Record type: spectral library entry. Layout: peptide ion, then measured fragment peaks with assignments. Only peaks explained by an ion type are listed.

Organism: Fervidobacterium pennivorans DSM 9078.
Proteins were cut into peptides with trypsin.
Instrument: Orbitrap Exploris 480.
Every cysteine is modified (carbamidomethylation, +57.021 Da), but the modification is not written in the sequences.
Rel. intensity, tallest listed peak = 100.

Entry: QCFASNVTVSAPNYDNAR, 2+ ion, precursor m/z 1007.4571
120.08 = 17 [imm F] / 175.12 = 9 [y1] / 246.16 = 5 [y2] / 261.10 = 5 [a2] / 271.09 = 9 [b2-H2O] / 272.07 = 18 [b2-NH3]
289.10 = 27 [b2] / 308.10 = 4 [int(CF)] / 360.20 = 29 [y3] / 379.14 = 6 [int(CFA)] / 418.15 = 7 [b3-H2O] / 419.14 = 36 [b3-NH3]
436.16 = 14 [b3] / 475.23 = 6 [y4] / 489.19 = 10 [b4-H2O] / 490.18 = 28 [b4-NH3] / 507.20 = 6 [b4] / 576.22 = 5 [b5-H2O]
577.21 = 6 [b5-NH3] / 638.29 = 4 [y5] / 690.26 = 9 [b6-H2O] / 691.26 = 7 [b6-NH3] / 789.34 = 9 [b7-H2O] / 790.32 = 26 [b7-NH3]
807.34 = 4 [b7] / 832.36 = 7 [y7-NH3] / 849.38 = 79 [y7] / 890.38 = 4 [b8-H2O] / 891.37 = 4 [b8-NH3] / 920.42 = 32 [y8]
989.45 = 7 [b9-H2O] / 990.44 = 11 [b9-NH3] / 998.45 = 15 [prec-H2O^2] / 1106.52 = 37 [y10] / 1189.57 = 3 [y11-H2O] / 1190.55 = 4 [y11-NH3]
1207.57 = 100 [y11] / 1306.64 = 25 [y12] / 1403.67 = 3 [y13-NH3] / 1420.68 = 22 [y13] / 1507.71 = 31 [y14] / 1578.75 = 17 [y15]
1725.83 = 13 [y16]
Est. probability: 0.99

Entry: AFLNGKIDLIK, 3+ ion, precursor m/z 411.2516
120.08 = 100 [imm F] / 129.10 = 39 [y1-H2O] / 130.09 = 14 [y1-NH3] / 147.11 = 25 [y1] / 186.12 = 4 [int(GK)] / 191.12 = 37 [a2]
200.14 = 3 [int(LN-CO)] / 201.12 = 4 [int(ID-CO)] / 219.11 = 7 [b2] / 228.13 = 4 [int(LN)] / 229.12 = 2 [int(ID)] / 242.19 = 2 [y2-H2O]
260.20 = 5 [y2] / 342.20 = 3 [int(IDL)] / 373.28 = 3 [y3] / 393.76 = 4 [y7^2] / 414.23 = 3 [int(GKID)] / 442.27 = 3 [y8-NH3^2]
450.78 = 8 [y8^2] / 488.31 = 4 [y4] / 507.32 = 4 [y9^2] / 601.39 = 8 [y5] / 786.51 = 10 [y7] / 883.53 = 2 [y8-NH3]
900.56 = 9 [y8]
Est. probability: 0.99

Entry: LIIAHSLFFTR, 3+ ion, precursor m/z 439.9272
120.08 = 34 [imm F] / 157.13 = 9 [int(IA-CO)] / 158.09 = 5 [y1-NH3] / 173.13 = 3 [int(SL-CO)] / 175.12 = 16 [y1] / 181.11 = 9 [int(AH-CO)]
185.13 = 5 [int(IA)] / 199.18 = 100 [a2] / 201.12 = 3 [int(SL)] / 209.10 = 29 [int(AH)] / 225.10 = 12 [int(HS)] / 227.18 = 20 [b2]
249.12 = 2 [int(FT)] / 259.14 = 5 [y2-NH3] / 276.17 = 4 [y2] / 278.12 = 3 [int(AHS-H2O)] / 296.14 = 5 [int(AHS)] / 322.19 = 18 [int(IAH)]
348.19 = 2 [int(SLF)] / 406.21 = 4 [y3-NH3] / 409.22 = 5 [int(IAHS)] / 423.23 = 11 [y3] / 445.24 = 29 [y7-H2O^2] / 454.24 = 53 [y7^2]
480.76 = 14 [y8-H2O^2] / 489.76 = 18 [y8^2] / 537.30 = 5 [y9-H2O^2] / 546.30 = 12 [y9^2] / 570.30 = 24 [y4] / 602.84 = 5 [y10^2]
617.38 = 2 [b6-H2O] / 683.39 = 30 [y5] / 752.41 = 5 [y6-H2O] / 753.40 = 2 [y6-NH3] / 770.42 = 95 [y6] / 889.47 = 3 [y7-H2O]
907.48 = 22 [y7] / 978.51 = 20 [y8] / 1091.60 = 2 [y9]
Est. probability: 0.99

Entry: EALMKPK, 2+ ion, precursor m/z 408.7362
129.10 = 100 [y1-H2O] / 130.09 = 35 [y1-NH3] / 147.11 = 45 [y1] / 157.13 = 8 [int(AL-CO)] / 173.09 = 20 [a2] / 183.08 = 10 [b2-H2O]
185.13 = 5 [int(AL)] / 201.09 = 12 [b2] / 226.15 = 17 [y2-H2O] / 244.17 = 55 [y2] / 252.15 = 2 [y4^2] / 260.14 = 8 [int(MK)]
296.16 = 8 [b3-H2O] / 308.70 = 8 [y5^2] / 344.22 = 2 [y6^2] / 354.25 = 4 [y3-H2O] / 372.26 = 22 [y3] / 399.73 = 12 [prec-H2O^2]
503.30 = 26 [y4] / 616.39 = 16 [y5]
Est. probability: 0.99

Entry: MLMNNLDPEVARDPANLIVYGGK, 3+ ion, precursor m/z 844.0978
129.10 = 10 [y1-H2O] / 130.09 = 3 [y1-NH3] / 136.08 = 5 [imm Y] / 147.11 = 6 [y1] / 186.12 = 5 [y2-H2O] / 204.13 = 12 [y2]
217.14 = 97 [a2] / 228.13 = 3 [int(NL)] / 229.09 = 9 [int(NN)] / 245.13 = 55 [b2] / 246.09 = 11 [int(MN)] / 261.16 = 26 [y3]
342.18 = 3 [int(NNL)] / 360.13 = 9 [int(MNN)] / 376.17 = 5 [b3] / 424.22 = 40 [y4] / 457.20 = 4 [int(NNLD)] / 473.22 = 4 [int(LMNN)]
523.29 = 21 [y5] / 636.37 = 6 [y6] / 668.34 = 6 [int(PEVARD)] / 687.38 = 3 [y13^2] / 736.91 = 5 [y14^2] / 841.45 = 5 [y16-NH3^2]
849.96 = 100 [y16^2] / 907.48 = 25 [y17^2] / 964.02 = 14 [y18^2] / 1021.04 = 13 [y19^2] / 1031.59 = 12 [y10] / 1069.55 = 6 [y20-NH3^2]
1078.07 = 18 [y20^2] / 1135.07 = 4 [y21-NH3^2] / 1135.57 = 7 [b20^2] / 1143.58 = 18 [y21^2]
Est. probability: 0.99